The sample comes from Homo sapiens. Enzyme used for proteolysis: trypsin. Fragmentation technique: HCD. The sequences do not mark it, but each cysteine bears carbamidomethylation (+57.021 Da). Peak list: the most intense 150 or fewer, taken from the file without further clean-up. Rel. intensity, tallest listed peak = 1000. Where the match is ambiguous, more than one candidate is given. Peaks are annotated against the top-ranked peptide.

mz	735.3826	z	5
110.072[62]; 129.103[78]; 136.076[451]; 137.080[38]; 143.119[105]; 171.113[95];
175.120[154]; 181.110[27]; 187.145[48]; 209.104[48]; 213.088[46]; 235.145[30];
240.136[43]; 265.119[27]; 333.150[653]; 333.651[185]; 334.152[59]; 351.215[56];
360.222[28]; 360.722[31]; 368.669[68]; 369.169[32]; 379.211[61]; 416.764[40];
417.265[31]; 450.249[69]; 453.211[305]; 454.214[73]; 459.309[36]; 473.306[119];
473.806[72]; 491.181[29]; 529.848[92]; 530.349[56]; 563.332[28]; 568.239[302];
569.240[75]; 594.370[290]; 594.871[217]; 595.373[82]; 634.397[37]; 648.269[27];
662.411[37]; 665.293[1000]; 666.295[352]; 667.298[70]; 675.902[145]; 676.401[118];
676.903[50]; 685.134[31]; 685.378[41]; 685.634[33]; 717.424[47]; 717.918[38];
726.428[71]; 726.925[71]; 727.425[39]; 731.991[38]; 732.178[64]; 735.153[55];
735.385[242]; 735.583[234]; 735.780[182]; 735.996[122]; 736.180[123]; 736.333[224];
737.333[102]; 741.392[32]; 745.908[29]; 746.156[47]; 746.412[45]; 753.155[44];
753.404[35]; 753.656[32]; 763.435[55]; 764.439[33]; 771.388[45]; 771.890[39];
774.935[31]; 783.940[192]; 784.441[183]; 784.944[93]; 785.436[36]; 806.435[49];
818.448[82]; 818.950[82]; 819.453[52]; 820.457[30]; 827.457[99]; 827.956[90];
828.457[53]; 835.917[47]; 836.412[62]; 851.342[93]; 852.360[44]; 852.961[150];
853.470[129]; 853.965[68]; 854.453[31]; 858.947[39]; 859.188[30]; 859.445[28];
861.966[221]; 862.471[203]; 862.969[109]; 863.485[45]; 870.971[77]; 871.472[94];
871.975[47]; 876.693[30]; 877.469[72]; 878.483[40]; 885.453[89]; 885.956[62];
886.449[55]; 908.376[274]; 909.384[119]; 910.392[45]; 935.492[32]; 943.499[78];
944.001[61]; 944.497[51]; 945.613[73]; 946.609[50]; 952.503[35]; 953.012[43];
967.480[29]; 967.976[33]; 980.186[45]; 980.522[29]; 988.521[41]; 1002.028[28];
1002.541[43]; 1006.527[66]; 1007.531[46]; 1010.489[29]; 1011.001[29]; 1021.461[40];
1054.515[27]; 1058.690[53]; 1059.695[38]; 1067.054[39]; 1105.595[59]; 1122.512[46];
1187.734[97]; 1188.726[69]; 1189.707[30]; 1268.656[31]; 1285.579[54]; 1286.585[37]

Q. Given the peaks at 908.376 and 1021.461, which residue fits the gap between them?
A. Peak-to-peak difference 113.085; matches leucine or isoleucine (L/I), residue mass 113.084.

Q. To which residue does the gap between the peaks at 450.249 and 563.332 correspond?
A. The peaks are 113.083 apart, matching leucine or isoleucine (L/I) with residue mass 113.084.

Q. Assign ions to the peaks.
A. 175.120 y1, 453.211 y3, 568.239 y4, 665.293 y5, 333.150 y5^2+, 368.669 y6^2+, 908.376 y8, 1021.461 y9, 1122.512 y10, 1285.579 y11, 771.388 y13^2+, 835.917 y14^2+, 1010.489 y17^2+, 171.113 b2, 379.211 b4, 450.249 b5, 563.332 b6, 360.222 b7^2+, 416.764 b8^2+, 945.613 b9, 473.306 b9^2+, 1058.690 b10, 529.848 b10^2+, 1187.734 b11, 594.370 b11^2+, 675.902 b12^2+, 726.428 b13^2+, 783.940 b14^2+, 827.457 b15^2+, 870.971 b16^2+, 952.503 b17^2+, 648.269 y5-NH3, 351.215 b7-H2O^2+, 717.424 b13-H2O^2+, 774.935 b14-H2O^2+, 818.448 b15-H2O^2+, 861.966 b16-H2O^2+, 943.499 b17-H2O^2+, 143.119 a2, 735.385 p^5+, 181.110 int(AH-CO), 209.104 int(AH), 213.088 int(PD), 265.119 int(YT), 491.181 int(PDYD), 110.072 imm(H), 136.076 imm(Y), 137.080 imm(Y) isotope, 333.651 y5^2+ isotope, 334.152 y5^2+ 2nd isotope, 369.169 y6^2+ isotope, 417.265 b8^2+ isotope, 454.214 y3 isotope, 473.806 b9^2+ isotope, 530.349 b10^2+ isotope, 569.240 y4 isotope, 594.871 b11^2+ isotope, 595.373 b11^2+ 2nd isotope, 666.295 y5 isotope, 667.298 y5 2nd isotope, 676.401 b12^2+ isotope, 676.903 b12^2+ 2nd isotope, 726.925 b13^2+ isotope, 727.425 b13^2+ 2nd isotope, 735.583 p^5+ isotope, 735.780 p^5+ 2nd isotope, 771.890 y13^2+ isotope, 784.441 b14^2+ isotope, 784.944 b14^2+ 2nd isotope, 818.950 b15-H2O^2+ isotope, 819.453 b15-H2O^2+ 2nd isotope, 827.956 b15^2+ isotope, 828.457 b15^2+ 2nd isotope, 836.412 y14^2+ isotope, 862.471 b16-H2O^2+ isotope, 862.969 b16-H2O^2+ 2nd isotope, 871.472 b16^2+ isotope, 871.975 b16^2+ 2nd isotope, 909.384 y8 isotope, 910.392 y8 2nd isotope, 944.001 b17-H2O^2+ isotope, 944.497 b17-H2O^2+ 2nd isotope, 946.609 b9 isotope, 953.012 b17^2+ isotope, 1059.695 b10 isotope, 1286.585 y11 isotope

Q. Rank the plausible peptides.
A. GLAHAIRLLLEYTDSSYVEKKYTLGDAPDYDR, high, 99%

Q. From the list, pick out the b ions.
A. b2, b4, b5, b6, b7, b8, b9, b10, b11, b12, b13, b14, b15, b16 and b17.

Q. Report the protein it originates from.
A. Glutathione S-transferase Mu 5 (GSTM5, P46439), residues 12 to 43.

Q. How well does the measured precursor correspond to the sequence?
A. Calc. m/z 735.3767, error +8.0 ppm.

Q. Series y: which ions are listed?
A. y1, y3, y4, y5, y6, y8, y9, y10, y11, y13, y14 and y17.